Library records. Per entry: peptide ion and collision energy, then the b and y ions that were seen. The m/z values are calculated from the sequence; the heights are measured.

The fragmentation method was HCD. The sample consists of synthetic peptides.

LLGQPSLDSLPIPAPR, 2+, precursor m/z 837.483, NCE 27
227.175 27 b2
272.172 5 y2
284.197 5 b3
412.255 24 b4
440.262 27 y4
509.308 2 b5
553.346 1 y5
596.340 2 b6
631.859 29 y12^2+
650.398 32 y6
695.888 2 y13^2+
709.424 2 b7
724.399 2 y14^2+
763.482 4 y7
780.941 1 y15^2+
824.451 2 b8
850.515 9 y8
911.483 2 b9
965.541 11 y9
1024.567 4 b10
1078.625 4 y10
1165.658 5 y11
1234.704 3 b12
1262.710 100 y12
1447.790 7 y14

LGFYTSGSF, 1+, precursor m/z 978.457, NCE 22
318.181 26 b3
498.219 100 y5
582.292 53 b5
661.283 73 y6
669.324 45 b6
726.346 43 b7
808.351 32 y7

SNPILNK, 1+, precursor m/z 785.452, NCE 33
147.113 11 y1
202.082 76 b2
261.156 49 y2
299.135 100 b3
374.240 72 y3
412.219 85 b4
487.324 5 y4
525.303 17 b5
584.377 99 y5
639.346 3 b6
698.420 4 y6

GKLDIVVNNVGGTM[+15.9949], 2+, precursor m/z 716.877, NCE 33
166.053 100 y1
186.124 21 b2
267.101 49 y2
299.208 10 b3
324.122 19 y3
381.144 40 y4
414.235 26 b4
477.274 2 b9^2+
480.212 16 y5
527.319 23 b5
594.255 5 y6
626.387 26 b6
708.298 5 y7
725.456 15 b7
807.367 3 y8
839.499 5 b8
953.541 7 b9
1052.610 9 b10
1109.631 4 b11
1166.653 3 b12
1267.700 2 b13

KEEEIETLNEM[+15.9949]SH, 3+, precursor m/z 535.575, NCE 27
156.077 14 y1
243.109 11 y2
258.145 4 b2
260.097 2 y4^2+
315.161 2 b5^2+
317.118 12 y5^2+
373.661 7 y6^2+
379.682 6 b6^2+
387.187 3 b3
390.144 13 y3
424.184 6 y7^2+
430.206 9 b7^2+
516.230 27 b4
519.187 23 y4
629.314 45 b5
633.230 100 y5
746.314 20 y6
758.357 38 b6
847.361 16 y7
859.404 55 b7
972.488 7 b8

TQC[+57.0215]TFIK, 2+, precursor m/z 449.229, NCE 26
147.113 21 y1
230.114 38 b2
260.197 9 y2
334.675 2 y5^2+
390.144 4 b3
398.705 11 y6^2+
407.265 7 y3
491.192 2 b4
508.313 12 y4
638.260 2 b5
668.344 100 y5
751.344 1 b6
796.402 12 y6

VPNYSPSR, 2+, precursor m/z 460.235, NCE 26
197.128 4 b2
311.171 1 b3
359.204 7 y3
410.701 100 y7^2+
446.236 13 y4
609.299 15 y5
723.342 25 y6
820.395 8 y7

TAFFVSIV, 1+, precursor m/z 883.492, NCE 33
173.092 24 b2
231.170 4 y2
318.202 1 y3
320.160 100 b3
467.229 24 b4
566.297 6 b5
653.329 2 b6

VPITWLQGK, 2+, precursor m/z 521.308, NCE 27
197.128 10 b2
204.134 3 y2
310.213 3 b3
332.193 3 y3
411.260 2 b4
423.248 1 y7^2+
445.277 4 y4
471.774 100 y8^2+
631.356 7 y5
732.404 30 y6
845.488 21 y7
942.541 12 y8